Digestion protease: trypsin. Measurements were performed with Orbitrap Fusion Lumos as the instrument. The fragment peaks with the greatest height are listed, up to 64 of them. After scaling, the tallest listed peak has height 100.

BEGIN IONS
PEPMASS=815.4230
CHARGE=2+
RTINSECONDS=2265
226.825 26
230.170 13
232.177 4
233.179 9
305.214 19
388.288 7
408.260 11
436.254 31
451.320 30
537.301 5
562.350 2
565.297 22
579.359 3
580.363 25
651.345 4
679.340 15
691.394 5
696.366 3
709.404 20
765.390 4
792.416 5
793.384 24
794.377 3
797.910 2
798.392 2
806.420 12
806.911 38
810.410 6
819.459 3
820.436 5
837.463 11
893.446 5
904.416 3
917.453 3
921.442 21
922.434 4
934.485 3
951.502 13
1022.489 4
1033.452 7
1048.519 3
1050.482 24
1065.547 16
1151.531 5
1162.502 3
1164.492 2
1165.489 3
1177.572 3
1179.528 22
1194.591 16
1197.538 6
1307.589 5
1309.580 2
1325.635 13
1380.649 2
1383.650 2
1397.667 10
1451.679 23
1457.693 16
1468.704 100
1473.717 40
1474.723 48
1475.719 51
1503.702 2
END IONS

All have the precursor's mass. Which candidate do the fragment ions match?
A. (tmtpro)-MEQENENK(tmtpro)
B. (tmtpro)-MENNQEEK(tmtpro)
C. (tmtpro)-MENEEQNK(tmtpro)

B, which is (tmtpro)-MENNQEEK(tmtpro). Per candidate, the matched b and y ions number 6 for A, 14 for B and 8 for C.

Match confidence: 99%
Fragment matches: 806.911 = precursor-NH3²⁺, 436.254 = b1, 451.320 = y1, 580.363 = y2, 1050.482 = b6, 793.384 = b4, 565.297 = b2, 1179.528 = b7, 921.442 = b5, 709.404 = y3, 305.214 = intact tag, 1065.547 = y6, 1194.591 = y7, 679.340 = b3, 951.502 = y5, 806.420 = precursor-H2O²⁺, 408.260 = a1, 837.463 = y4, 1033.452 = b6-NH3, 691.394 = y3-H2O, 893.446 = a5, 1151.531 = a7, 537.301 = a2, 820.436 = y4-NH3, 1022.489 = a6, 651.345 = a3, 765.390 = a4, 934.485 = y5-NH3, 1048.519 = y6-NH3, 1177.572 = y7-NH3, 1162.502 = b7-NH3, 904.416 = b5-NH3, 819.459 = y4-H2O, 562.350 = y2-H2O